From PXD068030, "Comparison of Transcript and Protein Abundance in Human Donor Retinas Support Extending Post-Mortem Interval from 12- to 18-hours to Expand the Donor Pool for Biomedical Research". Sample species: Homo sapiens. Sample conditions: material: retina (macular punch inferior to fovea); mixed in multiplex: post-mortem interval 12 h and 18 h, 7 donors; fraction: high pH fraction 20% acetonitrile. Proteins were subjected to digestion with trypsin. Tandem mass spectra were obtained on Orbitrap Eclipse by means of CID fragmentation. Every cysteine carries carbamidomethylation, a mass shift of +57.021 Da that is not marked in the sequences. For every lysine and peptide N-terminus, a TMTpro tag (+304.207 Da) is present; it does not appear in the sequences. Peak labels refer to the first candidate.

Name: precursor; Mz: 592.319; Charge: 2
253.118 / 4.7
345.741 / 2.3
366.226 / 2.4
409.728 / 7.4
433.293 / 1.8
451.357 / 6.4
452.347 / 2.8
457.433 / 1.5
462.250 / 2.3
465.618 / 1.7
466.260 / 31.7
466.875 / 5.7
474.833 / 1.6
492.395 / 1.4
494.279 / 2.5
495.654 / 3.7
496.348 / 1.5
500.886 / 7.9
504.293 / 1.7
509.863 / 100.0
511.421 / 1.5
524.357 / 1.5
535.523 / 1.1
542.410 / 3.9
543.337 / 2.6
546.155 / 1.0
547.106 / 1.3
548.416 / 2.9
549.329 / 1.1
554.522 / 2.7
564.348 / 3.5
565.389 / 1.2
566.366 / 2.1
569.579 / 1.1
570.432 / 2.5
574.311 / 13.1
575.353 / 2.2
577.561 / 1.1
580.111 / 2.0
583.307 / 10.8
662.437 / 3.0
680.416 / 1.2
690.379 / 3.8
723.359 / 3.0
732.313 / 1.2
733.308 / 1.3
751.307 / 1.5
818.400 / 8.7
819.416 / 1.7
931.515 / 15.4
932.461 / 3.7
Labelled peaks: 253.118 y2 +SF, 494.279 y4 +QL, 504.293 b3 +GAA, 690.379 b5 +GE, 818.400 b6 +Q, 931.515 b7 +L, 543.337 b4-H2O, 583.307 precursor-H2O²⁺, 819.416 b6+i
Leading candidate: GAAGEQLSF
Probability: 99%
Modifications: only the fixed ones
Molecular formula: C46[13C]7H83N11[15N]2O17
Theoretical neutral mass: 1182.6205 Da
Explained intensity: 18%
Source protein: Dynactin subunit 1 (DCTN1, Q14203)
Observed mass: 1182.623 Da
Termini: one end was not made by the enzyme